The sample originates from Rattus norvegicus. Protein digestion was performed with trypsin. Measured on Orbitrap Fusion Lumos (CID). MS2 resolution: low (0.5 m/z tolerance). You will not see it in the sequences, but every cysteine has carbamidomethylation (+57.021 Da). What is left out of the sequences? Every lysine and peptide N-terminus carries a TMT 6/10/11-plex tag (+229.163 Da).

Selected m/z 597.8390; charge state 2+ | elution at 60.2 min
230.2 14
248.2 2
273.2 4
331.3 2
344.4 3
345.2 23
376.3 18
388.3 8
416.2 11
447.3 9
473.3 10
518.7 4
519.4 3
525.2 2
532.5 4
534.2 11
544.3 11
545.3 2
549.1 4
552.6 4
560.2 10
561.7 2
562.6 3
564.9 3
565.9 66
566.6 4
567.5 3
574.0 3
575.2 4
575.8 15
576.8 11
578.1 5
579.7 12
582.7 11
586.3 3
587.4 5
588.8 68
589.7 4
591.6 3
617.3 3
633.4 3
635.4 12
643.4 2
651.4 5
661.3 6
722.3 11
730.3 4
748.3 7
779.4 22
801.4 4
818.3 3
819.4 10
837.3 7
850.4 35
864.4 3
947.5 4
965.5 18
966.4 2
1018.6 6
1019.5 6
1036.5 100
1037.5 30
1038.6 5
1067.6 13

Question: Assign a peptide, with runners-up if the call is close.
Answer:
1) DAGSTSAK - 99%

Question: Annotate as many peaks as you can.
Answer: 345.2: b1 | 376.3: y1 | 388.3: a2 | 416.2: b2 | 447.3: y2 | 473.3: b3 | 534.2: y3 | 560.2: b4 | 588.8: prec-H2O++ | 617.3: y4-H2O | 635.4: y4 | 643.4: b5-H2O | 661.3: b5 | 722.3: y5 | 730.3: b6-H2O | 748.3: b6 | 779.4: y6 | 801.4: b7-H2O | 819.4: b7 | 850.4: y7

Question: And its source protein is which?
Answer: Olfactomedin-like protein 1 (Olfml1, Q66H86), residues 167 to 174.

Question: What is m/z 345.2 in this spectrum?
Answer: The peak at m/z 345.2 belongs to b1, i.e. the first residue (D), charge 1+.